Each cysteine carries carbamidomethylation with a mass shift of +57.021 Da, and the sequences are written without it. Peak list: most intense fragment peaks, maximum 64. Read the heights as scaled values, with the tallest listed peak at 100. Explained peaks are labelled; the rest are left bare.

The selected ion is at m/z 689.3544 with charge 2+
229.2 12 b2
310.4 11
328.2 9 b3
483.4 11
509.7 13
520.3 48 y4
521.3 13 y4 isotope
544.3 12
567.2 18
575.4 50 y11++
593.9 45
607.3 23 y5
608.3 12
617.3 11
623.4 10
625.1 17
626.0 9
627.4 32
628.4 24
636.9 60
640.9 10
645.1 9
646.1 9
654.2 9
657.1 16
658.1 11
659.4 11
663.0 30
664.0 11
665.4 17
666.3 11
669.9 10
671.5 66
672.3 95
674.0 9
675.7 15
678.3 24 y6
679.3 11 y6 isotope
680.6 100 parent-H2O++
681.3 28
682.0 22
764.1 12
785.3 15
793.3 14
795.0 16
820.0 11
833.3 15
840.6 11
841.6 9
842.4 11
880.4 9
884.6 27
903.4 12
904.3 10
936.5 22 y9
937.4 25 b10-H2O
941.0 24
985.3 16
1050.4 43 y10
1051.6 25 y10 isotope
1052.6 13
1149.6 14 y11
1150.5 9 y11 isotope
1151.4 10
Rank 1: VEVNGSNASPLYK [99%]
PTMs: none; Calculated mass: 1376.6936 Da; Precursor error: +0.5 ppm; Bonds covered: 6 of 12; Protein match: Glutathione peroxidase (KP509_01G088500, A0A8T2VMR5); Order not fixed by the main ion series: V1-E2, G5-N7, P10-K13

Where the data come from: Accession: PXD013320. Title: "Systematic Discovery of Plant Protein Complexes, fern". Sample: Ceratopteris richardii. The sample: run type: fraction series; material: frond extract; extract: native extract, size exclusion chromatography. enzyme=trypsin. Spectra from Orbitrap Fusion. The fragment scans are low resolution (about ±0.5 m/z).